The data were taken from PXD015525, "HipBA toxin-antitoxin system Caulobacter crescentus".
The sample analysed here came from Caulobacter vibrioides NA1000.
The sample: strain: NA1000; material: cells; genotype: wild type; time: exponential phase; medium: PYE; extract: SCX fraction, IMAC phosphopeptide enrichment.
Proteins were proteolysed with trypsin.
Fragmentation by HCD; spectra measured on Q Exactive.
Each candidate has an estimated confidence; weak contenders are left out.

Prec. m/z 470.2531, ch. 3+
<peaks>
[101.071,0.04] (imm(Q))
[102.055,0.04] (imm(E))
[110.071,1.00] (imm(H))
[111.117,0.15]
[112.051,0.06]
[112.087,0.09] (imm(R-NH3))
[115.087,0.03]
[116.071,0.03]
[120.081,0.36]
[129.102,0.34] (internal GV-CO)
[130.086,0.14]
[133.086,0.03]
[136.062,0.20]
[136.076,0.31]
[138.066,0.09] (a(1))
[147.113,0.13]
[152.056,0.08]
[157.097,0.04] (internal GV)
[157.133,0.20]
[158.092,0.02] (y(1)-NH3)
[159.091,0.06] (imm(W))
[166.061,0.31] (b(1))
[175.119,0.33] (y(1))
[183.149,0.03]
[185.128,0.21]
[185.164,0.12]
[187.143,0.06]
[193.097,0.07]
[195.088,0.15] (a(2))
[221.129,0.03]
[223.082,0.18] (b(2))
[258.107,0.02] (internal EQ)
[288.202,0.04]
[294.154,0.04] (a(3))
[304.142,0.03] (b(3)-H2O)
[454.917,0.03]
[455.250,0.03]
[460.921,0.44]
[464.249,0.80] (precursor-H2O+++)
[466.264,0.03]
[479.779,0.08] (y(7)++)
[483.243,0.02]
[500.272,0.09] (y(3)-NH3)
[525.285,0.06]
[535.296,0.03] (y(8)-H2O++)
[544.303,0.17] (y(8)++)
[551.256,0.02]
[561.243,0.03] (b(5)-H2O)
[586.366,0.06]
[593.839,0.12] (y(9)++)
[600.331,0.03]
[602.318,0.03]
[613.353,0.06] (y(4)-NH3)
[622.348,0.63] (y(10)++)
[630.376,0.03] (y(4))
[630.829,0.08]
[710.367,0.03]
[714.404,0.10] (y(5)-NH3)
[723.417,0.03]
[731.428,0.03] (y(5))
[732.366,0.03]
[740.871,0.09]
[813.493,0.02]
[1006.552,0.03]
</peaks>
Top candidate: [Formyl]-HGVEQVTIWRR - more likely than not, 80%; or other - less likely, 20%
Observed mass: 1407.737 Da